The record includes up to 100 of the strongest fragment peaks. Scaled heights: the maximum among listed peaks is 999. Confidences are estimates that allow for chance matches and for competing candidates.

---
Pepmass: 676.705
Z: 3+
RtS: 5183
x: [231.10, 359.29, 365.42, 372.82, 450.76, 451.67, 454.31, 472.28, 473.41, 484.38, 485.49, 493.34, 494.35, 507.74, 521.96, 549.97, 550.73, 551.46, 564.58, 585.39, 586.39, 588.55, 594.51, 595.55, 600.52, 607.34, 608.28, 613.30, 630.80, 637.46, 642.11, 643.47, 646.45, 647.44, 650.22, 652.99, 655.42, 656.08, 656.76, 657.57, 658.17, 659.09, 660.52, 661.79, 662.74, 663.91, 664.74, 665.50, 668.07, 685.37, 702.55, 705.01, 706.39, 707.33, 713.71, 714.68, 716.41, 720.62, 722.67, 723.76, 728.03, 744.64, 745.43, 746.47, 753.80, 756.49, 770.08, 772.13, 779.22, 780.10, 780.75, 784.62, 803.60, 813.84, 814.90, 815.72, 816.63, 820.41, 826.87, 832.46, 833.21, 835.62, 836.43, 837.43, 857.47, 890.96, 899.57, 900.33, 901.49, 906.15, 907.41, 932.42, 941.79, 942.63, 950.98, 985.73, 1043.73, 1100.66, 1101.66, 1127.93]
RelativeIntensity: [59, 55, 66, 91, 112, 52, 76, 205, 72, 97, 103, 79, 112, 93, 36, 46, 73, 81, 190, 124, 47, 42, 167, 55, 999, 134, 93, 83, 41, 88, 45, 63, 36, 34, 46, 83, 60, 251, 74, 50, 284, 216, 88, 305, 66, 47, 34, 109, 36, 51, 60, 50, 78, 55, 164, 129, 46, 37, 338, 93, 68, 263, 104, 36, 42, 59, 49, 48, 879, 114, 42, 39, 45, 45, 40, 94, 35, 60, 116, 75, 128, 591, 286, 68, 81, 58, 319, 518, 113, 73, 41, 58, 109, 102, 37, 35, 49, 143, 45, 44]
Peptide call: TEKLLETIDQLHLEFAK
Confidence in the match: 99%
Not ruled out: n/a
Bonds covered: 15 of 16
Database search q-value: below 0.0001
Protein: Alpha-actinin-2 (Actn2, Q9JI91)
Taxon: Mus musculus
Annotated peaks: y3 = 365.42 | y4 = 494.35 | y5 = 607.34 | y6 = 744.64 | y6++ = 372.82 | y7 = 857.47 | y8 = 985.73 | y8++ = 493.34 | y9 = 1100.66 | y11++ = 658.17 | y12++ = 722.67 | y13++ = 779.22 | y14++ = 835.62 | y15++ = 899.57 | b2 = 231.10 | b3 = 359.29 | b4 = 472.28 | b5 = 585.39 | b7 = 815.72 | b9 = 1043.73 | b15++ = 906.15 | b16++ = 941.79 | b4-H2O = 454.31 | b4 isotope = 473.41 | b7 isotope = 816.63 | y9 isotope = 1101.66

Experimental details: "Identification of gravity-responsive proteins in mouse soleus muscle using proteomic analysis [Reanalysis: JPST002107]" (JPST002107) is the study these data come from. The sample analysed here came from Mus musculus. The sample: strain: C57BL/6J; material: soleus muscle; treatment: hypergravity. Proteolysis was carried out with trypsin. Note that the instrument was LTQ Orbitrap Elite. Low-resolution MS/MS; allow 0.5 m/z on fragment masses.